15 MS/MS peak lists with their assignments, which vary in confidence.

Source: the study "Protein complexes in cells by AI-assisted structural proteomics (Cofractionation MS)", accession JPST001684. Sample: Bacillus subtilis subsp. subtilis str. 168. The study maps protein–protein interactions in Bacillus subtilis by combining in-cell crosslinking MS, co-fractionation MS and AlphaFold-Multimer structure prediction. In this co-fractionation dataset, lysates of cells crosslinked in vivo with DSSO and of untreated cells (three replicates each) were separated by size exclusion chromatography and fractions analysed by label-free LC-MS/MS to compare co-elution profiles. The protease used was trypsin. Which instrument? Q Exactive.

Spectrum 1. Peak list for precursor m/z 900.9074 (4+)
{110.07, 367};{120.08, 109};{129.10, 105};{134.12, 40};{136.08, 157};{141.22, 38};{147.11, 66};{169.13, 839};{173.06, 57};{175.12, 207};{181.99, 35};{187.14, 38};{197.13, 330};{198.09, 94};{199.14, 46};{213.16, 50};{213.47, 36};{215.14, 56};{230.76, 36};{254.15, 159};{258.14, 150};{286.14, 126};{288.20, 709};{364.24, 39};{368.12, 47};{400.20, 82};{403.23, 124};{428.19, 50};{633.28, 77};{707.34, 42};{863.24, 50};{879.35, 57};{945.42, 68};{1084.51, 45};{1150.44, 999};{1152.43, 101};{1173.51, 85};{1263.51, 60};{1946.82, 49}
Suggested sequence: DGIPVGC[+71.0371]AVEMIHTYSLIHDDLPC[+71.0371]MDDDDLR
Match probability: 0.90
Peak identities:
110.07 imm. H
136.08 imm. Y
169.13 internal PV-CO
173.06 b2
175.12 y1
197.13 internal PV
254.15 internal PVG
258.14 a3
286.14 b3
288.20 y2
364.24 internal LIH
368.12 internal HDD
403.23 y3
633.28 y5
879.35 y7
1150.44 y9
1263.51 y10

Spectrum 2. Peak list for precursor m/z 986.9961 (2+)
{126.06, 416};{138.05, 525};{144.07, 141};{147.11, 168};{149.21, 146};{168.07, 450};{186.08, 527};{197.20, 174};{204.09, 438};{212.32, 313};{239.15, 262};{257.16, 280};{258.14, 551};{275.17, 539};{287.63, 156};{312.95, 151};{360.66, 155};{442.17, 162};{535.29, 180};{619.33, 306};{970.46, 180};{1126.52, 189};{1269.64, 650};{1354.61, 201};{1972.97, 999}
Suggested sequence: APNGQHVHEGVVESGTVQK
Match probability: 0.90
Chemical formula: C83H133N27O29; Calculated mass: 1971.9763 Da
Peak identities:
147.11 y1
257.16 y2-H2O
258.14 y2-NH3
275.17 y2
619.33 y6
970.46 b9
1126.52 b11
1269.64 y12
1972.97 p

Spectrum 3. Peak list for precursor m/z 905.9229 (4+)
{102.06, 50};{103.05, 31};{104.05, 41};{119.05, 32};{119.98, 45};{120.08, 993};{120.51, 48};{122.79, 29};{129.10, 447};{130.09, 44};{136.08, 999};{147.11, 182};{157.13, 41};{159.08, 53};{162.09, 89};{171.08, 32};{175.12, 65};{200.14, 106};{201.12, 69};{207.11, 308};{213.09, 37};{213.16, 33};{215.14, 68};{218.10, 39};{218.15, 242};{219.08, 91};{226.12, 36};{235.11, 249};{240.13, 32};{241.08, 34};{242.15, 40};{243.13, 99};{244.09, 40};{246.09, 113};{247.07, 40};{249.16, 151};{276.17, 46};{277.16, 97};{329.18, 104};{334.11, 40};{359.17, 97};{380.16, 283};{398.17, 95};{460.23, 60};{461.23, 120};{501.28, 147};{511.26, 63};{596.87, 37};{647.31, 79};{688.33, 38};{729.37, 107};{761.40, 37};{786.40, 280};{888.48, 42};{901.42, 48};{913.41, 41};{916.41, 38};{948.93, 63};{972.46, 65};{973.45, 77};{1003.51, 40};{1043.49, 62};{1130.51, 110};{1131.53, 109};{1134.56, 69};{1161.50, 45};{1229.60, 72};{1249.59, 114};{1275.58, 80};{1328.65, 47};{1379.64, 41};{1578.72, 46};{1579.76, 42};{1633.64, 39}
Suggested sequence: FSYIEETAKEEGVELADMSLEDMDKLWNEAK
Match probability: 0.90
Chemical formula: C158H242N36O57S2; Calculated mass: 3619.6586 Da
Peak identities:
102.06 imm. E
104.05 imm. M
120.08 imm. F
129.10 y1-H2O
130.09 y1-NH3
136.08 imm. Y
147.11 y1
200.14 y2-H2O
201.12 y2-NH3
207.11 a2
215.14 internal IE-CO
218.15 y2
219.08 internal MS
235.11 b2
243.13 internal IE
244.09 internal NE
247.07 internal DM
249.16 internal YI-CO
277.16 internal YI
329.18 y3-H2O
334.11 internal DMS
380.16 b3-H2O
398.17 b3
461.23 y4
511.26 b4
647.31 y5
888.48 y7
901.42 p-H2O⁴⁺
1003.51 y8
1134.56 y9
1249.59 y10
1578.72 y13

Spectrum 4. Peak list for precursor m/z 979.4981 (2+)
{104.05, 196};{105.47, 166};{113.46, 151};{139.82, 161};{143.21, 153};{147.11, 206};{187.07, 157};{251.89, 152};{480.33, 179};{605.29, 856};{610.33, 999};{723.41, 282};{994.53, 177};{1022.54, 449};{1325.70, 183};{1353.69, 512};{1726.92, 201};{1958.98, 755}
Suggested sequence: RLAGPDIPAMPYAPTMEK
Match probability: 0.90
Chemical formula: C87H140N22O25S2; Calculated mass: 1956.9801 Da
Peak identities:
104.05 imm. M
147.11 y1
605.29 y5
610.33 b6
723.41 b7
1022.54 b10
1325.70 a13
1353.69 b13

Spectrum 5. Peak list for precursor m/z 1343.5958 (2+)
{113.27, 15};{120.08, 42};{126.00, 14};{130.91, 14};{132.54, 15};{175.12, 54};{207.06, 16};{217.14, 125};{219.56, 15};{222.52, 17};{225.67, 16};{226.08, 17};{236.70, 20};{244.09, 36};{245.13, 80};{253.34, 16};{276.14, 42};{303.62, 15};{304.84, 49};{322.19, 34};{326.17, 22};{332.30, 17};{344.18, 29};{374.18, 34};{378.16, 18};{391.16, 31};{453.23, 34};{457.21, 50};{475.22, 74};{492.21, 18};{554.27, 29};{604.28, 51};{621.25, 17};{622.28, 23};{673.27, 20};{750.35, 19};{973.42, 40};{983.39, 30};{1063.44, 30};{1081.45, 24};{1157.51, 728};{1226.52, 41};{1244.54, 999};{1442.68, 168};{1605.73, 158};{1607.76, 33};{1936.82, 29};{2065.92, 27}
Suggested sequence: MIETFQDSEYVVSPSGSC[+71.0371]TTMFR
Match probability: 0.90
Peak identities:
120.08 imm. F
175.12 y1
217.14 a2
244.09 internal QD
245.13 b2
276.14 internal FQ
322.19 y2
326.17 internal IET-H2O
344.18 internal IET
374.18 b3
378.16 internal ETF
391.16 internal FQD
453.23 y3
457.21 b4-H2O
475.22 b4
492.21 internal TFQD
554.27 y4
604.28 b5-H2O
622.28 b5
750.35 b6
973.42 y8
1063.44 b9-H2O
1081.45 b9
1157.51 y10
1226.52 b10-H2O
1244.54 y11
1442.68 b12
1605.73 y14
1936.82 y17

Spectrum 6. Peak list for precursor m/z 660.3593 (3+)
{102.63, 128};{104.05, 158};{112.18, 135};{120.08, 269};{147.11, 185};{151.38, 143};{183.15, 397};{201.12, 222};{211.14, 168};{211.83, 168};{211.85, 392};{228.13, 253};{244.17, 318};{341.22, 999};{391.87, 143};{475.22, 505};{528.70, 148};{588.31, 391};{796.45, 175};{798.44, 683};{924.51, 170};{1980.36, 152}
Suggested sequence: AGINELNVMLQDILNPPK
Match probability: 0.90
Chemical formula: C87H147N23O27S; Calculated mass: 1978.0557 Da
Peak identities:
104.05 imm. M
147.11 y1
228.13 y4²⁺
244.17 y2
341.22 y3
796.45 y7
924.51 y8

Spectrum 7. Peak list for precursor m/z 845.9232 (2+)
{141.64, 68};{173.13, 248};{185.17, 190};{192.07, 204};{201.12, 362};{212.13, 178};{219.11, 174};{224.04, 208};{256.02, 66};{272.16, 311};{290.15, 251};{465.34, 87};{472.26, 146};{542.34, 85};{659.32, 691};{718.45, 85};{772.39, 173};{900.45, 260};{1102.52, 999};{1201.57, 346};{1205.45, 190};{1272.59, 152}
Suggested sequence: TVAFAVSDGALPSNEGR
Match probability: 0.90
Chemical formula: C72H115N21O26; Calculated mass: 1689.8322 Da
Peak identities:
173.13 a2
201.12 b2
219.11 internal AF
272.16 b3
290.15 internal AFA
472.26 b5-H2O
659.32 y6
772.39 y7
900.45 y9
1102.52 y11
1201.57 y12

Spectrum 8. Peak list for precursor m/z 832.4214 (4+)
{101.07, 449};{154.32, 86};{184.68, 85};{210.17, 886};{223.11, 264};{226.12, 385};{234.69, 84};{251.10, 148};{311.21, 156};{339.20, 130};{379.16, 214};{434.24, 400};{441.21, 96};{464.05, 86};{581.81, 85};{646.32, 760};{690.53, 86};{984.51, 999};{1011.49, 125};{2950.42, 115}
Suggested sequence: SYQPQSQQQSVQPQLQSISSLPAGIPDGTTR
Match probability: 0.60
Peak identities:
101.07 imm. Q
223.11 a2
226.12 internal QP
251.10 b2
339.20 internal PQL
379.16 b3
434.24 y4
441.21 internal QPQS
646.32 y6
984.51 y10
2950.42 b28

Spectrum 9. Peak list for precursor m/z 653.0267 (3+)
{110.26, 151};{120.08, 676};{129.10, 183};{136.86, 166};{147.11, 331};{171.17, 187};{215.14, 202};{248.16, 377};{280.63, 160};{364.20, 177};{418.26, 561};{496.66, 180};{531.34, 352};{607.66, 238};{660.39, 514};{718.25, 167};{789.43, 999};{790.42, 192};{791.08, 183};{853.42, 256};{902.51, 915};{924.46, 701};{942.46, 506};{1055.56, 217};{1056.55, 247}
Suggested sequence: FIEHGSVTALLEEIGLTK
Match probability: 0.90
Chemical formula: C89H145N21O28; Calculated mass: 1956.0568 Da
Peak identities:
120.08 imm. F
129.10 y1-H2O
147.11 y1
215.14 internal LT
248.16 y2
418.26 y4
531.34 y5
660.39 y6
789.43 y7
853.42 b8-H2O
902.51 y8
924.46 b9-H2O
942.46 b9
1055.56 b10

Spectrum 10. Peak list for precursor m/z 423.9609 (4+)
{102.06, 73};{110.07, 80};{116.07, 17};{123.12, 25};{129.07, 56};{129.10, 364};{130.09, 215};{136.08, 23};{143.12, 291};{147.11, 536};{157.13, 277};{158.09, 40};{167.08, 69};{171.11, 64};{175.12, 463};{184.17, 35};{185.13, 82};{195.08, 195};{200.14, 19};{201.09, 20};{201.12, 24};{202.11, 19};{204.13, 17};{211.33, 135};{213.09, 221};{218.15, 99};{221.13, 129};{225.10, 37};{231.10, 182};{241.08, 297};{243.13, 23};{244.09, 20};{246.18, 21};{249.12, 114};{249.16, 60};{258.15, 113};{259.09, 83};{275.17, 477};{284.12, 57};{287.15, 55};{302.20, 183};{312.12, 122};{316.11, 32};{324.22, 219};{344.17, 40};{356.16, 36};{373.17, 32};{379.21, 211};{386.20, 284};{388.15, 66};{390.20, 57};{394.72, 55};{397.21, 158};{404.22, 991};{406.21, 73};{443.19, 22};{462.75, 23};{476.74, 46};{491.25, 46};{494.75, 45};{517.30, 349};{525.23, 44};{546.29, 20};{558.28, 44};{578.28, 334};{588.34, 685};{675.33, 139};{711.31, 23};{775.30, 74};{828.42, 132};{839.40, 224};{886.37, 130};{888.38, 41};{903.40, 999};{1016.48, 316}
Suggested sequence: KPGM(ox)SRDDLVSTNEK
Match probability: 0.90
Chemical formula: C68H117N21O27S; Calculated mass: 1691.8148 Da
Peak identities:
102.06 imm. E
129.10 y1-H2O
130.09 y1-NH3
147.11 y1
258.15 y2-H2O
373.17 y3-NH3
390.20 y3
491.25 y4
558.28 b10²⁺
578.28 y5
839.40 b8-CH4SO
886.37 b8-NH3
903.40 b8
1016.48 b9

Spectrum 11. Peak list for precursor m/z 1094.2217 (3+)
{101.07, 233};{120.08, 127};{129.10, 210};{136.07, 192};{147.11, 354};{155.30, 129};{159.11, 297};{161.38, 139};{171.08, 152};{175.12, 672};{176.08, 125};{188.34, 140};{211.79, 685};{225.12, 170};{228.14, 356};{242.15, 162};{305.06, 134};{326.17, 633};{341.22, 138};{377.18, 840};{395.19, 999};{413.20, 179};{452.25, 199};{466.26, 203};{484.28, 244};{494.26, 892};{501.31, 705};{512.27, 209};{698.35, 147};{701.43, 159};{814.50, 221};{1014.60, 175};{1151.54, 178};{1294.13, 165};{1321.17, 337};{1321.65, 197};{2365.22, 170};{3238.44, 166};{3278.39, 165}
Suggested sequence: (pyro)-QLTSVQGGLLIQDLDMHGFDDAEISIPTKR
Match probability: 0.90
Chemical formula: C143H230N38O48S; Calculated mass: 3279.6445 Da
Peak identities:
101.07 imm. Q
120.08 imm. F
175.12 y1
225.12 b2
228.14 internal VQ
242.15 y4-H2O²⁺
326.17 b3
395.19 b4-H2O
413.20 b4
484.28 a5
494.26 b5-H2O
501.31 y4
512.27 b5
701.43 y6
1321.17 y24²⁺

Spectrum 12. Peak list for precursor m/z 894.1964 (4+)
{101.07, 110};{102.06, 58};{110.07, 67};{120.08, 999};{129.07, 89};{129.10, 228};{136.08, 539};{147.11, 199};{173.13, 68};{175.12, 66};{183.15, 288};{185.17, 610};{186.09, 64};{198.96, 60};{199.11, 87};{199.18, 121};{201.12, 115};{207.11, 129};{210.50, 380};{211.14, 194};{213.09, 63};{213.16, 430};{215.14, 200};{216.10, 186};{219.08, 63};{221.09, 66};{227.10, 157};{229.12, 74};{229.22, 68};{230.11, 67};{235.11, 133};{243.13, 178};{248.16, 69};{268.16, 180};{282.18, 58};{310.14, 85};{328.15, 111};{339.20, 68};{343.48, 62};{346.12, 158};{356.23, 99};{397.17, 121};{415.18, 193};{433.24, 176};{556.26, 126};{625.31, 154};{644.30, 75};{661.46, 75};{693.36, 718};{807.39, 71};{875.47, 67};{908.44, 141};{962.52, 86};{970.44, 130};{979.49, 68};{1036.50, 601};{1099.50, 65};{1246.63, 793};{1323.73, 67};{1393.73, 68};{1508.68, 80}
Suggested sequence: IVFSSSATVYGVPETSPITEDFPLGATNPYGQTK
Match probability: 0.90
Chemical formula: C162H245N37O54; Calculated mass: 3572.7563 Da
Peak identities:
101.07 imm. Q
102.06 imm. E
120.08 imm. F
129.07 internal GA
129.10 y1-H2O
136.08 imm. Y
147.11 y1
173.13 internal TV-CO
183.15 internal PI-CO
185.17 a2
186.09 internal GQ
199.11 internal PE-CO
201.12 internal TV
207.11 internal FS-CO
211.14 internal PI
213.16 b2
215.14 internal IT
216.10 internal TN
221.09 internal YG
227.10 internal PE
230.11 internal QT
235.11 internal FS
248.16 y2
268.16 internal PLG
310.14 internal PET-H2O
328.15 internal PET
339.20 internal PLGA
346.12 internal TED
415.18 internal PETS
433.24 y4
693.36 y6
807.39 y7
979.49 y9
1036.50 y10
1246.63 y12
1393.73 y13

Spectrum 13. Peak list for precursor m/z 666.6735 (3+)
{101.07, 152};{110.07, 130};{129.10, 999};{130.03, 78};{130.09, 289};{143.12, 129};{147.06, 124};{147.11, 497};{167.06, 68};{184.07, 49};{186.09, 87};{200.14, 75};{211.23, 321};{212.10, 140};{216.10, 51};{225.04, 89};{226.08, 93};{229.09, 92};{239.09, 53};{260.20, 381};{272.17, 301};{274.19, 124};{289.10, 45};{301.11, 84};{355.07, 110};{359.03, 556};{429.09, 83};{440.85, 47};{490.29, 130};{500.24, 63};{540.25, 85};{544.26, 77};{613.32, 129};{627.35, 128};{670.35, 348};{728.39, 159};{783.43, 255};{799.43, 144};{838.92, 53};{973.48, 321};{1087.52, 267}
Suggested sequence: KANEGLGLQNC[+71.0371]ATHTEIK
Match probability: 0.90
Peak identities:
101.07 imm. Q
110.07 imm. H
129.10 y1-H2O
130.09 y1-NH3
147.11 y1
186.09 internal AN
200.14 b2
260.20 y2
289.10 internal NC[+71.0371]
301.11 internal NEG
490.29 y4
500.24 b5
544.26 y9²⁺
613.32 b6
627.35 y5
670.35 b7
728.39 y6
783.43 b8
799.43 y7
973.48 y8
1087.52 y9

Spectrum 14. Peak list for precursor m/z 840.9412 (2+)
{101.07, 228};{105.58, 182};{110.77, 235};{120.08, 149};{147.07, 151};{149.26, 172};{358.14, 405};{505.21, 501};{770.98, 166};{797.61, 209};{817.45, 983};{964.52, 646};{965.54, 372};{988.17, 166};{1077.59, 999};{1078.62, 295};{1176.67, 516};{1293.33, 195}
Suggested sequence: NDQFVLFPEGFVLR
Match probability: 0.90
Chemical formula: C80H117N19O21; Calculated mass: 1679.8671 Da
Peak identities:
101.07 imm. Q
120.08 imm. F
358.14 b3
505.21 b4
817.45 y7
964.52 y8
1077.59 y9
1176.67 y10

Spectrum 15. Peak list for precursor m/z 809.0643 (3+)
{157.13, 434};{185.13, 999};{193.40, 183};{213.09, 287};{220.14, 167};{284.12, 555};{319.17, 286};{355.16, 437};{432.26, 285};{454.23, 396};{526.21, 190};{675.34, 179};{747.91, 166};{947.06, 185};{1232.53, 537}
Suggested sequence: LANPDAAVITNIGESHM(ox)QDLGSR
Match probability: 0.60
Peak identities:
157.13 a2
185.13 b2
213.09 internal PD
284.12 internal PDA
319.17 y3
355.16 internal PDAA
432.26 y4
454.23 internal PDAAV
675.34 y6
1232.53 y11